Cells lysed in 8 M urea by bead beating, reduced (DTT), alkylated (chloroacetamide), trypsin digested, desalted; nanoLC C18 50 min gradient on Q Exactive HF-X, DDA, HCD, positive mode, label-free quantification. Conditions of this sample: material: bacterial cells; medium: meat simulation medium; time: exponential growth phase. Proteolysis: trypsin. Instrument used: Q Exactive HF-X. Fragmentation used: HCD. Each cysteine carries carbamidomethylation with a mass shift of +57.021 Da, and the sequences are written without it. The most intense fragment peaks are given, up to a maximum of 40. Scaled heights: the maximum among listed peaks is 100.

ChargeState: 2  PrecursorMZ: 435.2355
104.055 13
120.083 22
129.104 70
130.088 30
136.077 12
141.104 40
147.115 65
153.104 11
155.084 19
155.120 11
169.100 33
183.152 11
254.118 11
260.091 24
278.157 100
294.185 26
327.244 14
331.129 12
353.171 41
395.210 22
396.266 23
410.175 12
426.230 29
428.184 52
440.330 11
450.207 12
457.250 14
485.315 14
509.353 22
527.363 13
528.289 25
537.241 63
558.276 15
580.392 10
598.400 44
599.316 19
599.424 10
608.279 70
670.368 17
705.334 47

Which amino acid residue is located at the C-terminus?
K, that is, lysine.

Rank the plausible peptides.
QAAAAYFK
Posterior probability: 99%
Not ruled out: none

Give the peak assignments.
{"147.12": "y1", "294.19": "y2", "457.25": "y3", "528.29": "y4", "670.37": "y6", "129.10": "y1-H2O", "130.09": "y1-NH3", "254.12": "b3-NH3", "395.21": "b5-H2O", "558.28": "b6-H2O", "426.23": "p-H2O²⁺", "120.08": "F immonium", "136.08": "Y immonium"}
Probably mixed in: KVVISAPASGDMK, charge 3, m/z 434.91; its peaks: y2 278.16, b3 327.24, b4 440.33, y4 450.21, b5 527.36, y5 537.24, b6 598.40, y6 608.28, y7 705.33